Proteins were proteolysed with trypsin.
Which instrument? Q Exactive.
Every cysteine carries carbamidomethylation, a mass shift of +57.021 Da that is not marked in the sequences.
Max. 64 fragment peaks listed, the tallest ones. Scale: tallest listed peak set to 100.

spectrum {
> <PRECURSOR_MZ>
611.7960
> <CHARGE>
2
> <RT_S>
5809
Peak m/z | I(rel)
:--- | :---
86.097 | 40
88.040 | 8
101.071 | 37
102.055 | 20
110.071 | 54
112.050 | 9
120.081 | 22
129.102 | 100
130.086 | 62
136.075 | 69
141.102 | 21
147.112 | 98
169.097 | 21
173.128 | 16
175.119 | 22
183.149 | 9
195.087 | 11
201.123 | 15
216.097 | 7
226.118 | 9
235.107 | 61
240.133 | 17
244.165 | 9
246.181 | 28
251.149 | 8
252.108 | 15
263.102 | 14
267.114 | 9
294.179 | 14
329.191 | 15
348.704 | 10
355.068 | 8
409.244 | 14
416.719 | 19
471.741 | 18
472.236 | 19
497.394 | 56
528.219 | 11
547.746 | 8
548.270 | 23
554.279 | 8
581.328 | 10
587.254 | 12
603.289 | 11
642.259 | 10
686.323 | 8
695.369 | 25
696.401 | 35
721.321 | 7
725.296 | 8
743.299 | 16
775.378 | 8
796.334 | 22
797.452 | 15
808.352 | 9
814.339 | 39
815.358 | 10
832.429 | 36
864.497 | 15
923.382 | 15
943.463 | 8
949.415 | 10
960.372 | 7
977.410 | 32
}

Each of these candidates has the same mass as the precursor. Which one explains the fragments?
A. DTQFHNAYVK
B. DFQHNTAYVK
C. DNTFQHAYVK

B.

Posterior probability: 0.99
Fragment ions:
88.040  a1
101.071  Imm-Q
110.071  Imm-H
120.081  Imm-F
129.102  y1-H2O
130.086  y1-NH3
136.075  Imm-Y
147.112  y1
216.097  internal NT
235.107  a2
246.181  y2
252.108  internal HN
263.102  b2
409.244  y3
416.719  y7 2+
471.741  y8-H2O 2+
472.236  y8-NH3 2+
528.219  b4
554.279  y9 2+
581.328  y5
642.259  b5
695.369  y6
725.296  b6-H2O
796.334  b7-H2O
814.339  b7
832.429  y7
943.463  y8-NH3
949.415  a8
977.410  b8
Further peaks fit a co-eluting peptide: DGEDSGGYDGPR [z=2] - y1 175.119, y3 329.191, y7 721.321, y8 808.352, y9 923.382